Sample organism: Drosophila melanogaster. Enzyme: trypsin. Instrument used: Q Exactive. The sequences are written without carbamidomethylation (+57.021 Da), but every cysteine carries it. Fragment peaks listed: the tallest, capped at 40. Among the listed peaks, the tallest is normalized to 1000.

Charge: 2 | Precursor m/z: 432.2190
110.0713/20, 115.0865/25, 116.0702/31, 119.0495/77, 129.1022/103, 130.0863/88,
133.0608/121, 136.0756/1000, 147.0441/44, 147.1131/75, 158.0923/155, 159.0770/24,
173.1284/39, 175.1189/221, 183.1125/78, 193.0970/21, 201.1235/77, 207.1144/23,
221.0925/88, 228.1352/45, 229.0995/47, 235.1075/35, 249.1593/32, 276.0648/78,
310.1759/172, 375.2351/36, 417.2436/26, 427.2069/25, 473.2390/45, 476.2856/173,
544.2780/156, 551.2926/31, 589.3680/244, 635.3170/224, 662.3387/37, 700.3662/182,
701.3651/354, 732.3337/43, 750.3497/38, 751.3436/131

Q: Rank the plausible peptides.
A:
1. YGVAYYK, 0.99

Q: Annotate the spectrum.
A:
y1 147.1131
y2 310.1759
y3 473.2390
y4 544.2780
y6 700.3662
b2 221.0925
y1-H2O 129.1022
y1-NH3 130.0863
a2 193.0970
AY-CO internal 207.1144
GVA internal 228.1352
AY internal 235.1075
immonium Y 136.0756

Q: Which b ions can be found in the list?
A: b2.

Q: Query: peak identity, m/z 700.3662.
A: The m/z 700.3662 peak is y6, meaning the last 6 residues (GVAYYK), charge 1+.